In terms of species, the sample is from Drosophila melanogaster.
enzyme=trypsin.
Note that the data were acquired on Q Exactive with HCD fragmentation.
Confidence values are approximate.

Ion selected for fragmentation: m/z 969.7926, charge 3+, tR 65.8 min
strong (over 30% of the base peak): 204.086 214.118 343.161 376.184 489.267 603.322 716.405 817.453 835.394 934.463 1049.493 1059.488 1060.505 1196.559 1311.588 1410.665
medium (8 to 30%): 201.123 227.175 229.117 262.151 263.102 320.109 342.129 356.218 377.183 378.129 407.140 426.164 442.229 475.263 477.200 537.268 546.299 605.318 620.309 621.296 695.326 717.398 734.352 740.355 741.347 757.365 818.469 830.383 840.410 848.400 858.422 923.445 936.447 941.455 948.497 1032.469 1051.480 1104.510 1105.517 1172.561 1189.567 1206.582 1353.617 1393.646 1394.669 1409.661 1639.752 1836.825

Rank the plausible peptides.
NVEVSDLTTYFDLVDFDVTNMLNDK [0.99]

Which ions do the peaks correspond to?
376.184 → y3
489.267 → y4
620.309 → y5
734.352 → y6
835.394 → y7
934.463 → y8
1049.493 → y9
1196.559 → y10
1311.588 → y11
1410.665 → y12
214.118 → b2
343.161 → b3
442.229 → b4
757.365 → b7
858.422 → b8
1032.469 → y9-NH3
1393.646 → y12-NH3
740.355 → b7-NH3
840.410 → b8-H2O
941.455 → b9-H2O
1104.510 → b10-H2O
1105.517 → b10-NH3
201.123 → internal VT
229.117 → internal VE
263.102 → internal FD
378.129 → internal DFD
426.164 → internal YFD
477.200 → internal VDFD

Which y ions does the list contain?
y3, y4, y5, y6, y7, y8, y9, y10, y11 and y12.

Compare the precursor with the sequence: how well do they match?
The theoretical value, m/z 969.7917, yields a relative error of +1.0 ppm.